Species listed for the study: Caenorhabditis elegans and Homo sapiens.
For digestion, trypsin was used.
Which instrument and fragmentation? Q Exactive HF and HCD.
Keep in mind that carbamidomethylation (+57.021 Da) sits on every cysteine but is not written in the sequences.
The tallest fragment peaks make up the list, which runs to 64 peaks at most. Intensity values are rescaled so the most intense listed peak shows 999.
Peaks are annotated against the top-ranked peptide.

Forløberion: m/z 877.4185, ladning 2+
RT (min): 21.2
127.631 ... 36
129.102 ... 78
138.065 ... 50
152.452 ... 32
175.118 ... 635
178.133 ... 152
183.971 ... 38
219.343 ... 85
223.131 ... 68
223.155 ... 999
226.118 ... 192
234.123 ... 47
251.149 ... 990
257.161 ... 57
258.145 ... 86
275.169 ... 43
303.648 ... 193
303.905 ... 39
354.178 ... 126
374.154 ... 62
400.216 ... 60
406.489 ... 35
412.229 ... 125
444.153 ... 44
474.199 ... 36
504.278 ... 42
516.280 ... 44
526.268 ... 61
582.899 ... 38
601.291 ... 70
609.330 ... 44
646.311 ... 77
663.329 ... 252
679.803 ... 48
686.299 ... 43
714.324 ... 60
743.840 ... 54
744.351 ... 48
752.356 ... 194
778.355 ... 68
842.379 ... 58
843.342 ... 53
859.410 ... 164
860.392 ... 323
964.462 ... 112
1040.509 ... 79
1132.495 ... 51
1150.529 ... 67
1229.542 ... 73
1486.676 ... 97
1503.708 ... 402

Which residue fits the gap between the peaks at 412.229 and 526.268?
The distance between the peaks is 114.039, which fits the residue mass of asparagine (N), 114.043.

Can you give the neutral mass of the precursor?
1752.822 Da, found by subtracting 1.00728 from the m/z and multiplying the difference by 2.

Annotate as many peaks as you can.
275.169 is y2 +QK; 412.229 is y3 +H; 526.268 is y4 +N; 663.329 is y5 +H; 778.355 is y6 +D; 964.462 is y8 +SV; 1150.529 is y9 +W; 1503.708 is y12 +PQQ; 752.356 is y12 2+; 251.149 is b2 +HL; 129.102 is y1-H2O; 257.161 is y2-H2O; 258.145 is y2-NH3; 646.311 is y5-NH3; 1486.676 is y12-NH3; 743.840 is y12-NH3 2+; 859.410 is b7-H2O; 860.392 is b7-NH3; 223.155 is a2; 226.118 is int PQ; 354.178 is int PQQ

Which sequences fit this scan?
{"HLPQQWSVDHNHQK": "90%"}

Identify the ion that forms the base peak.
The peak at m/z 223.155 is the ion a2, which here means the first 2 residues (HL), charge 1+, minus CO.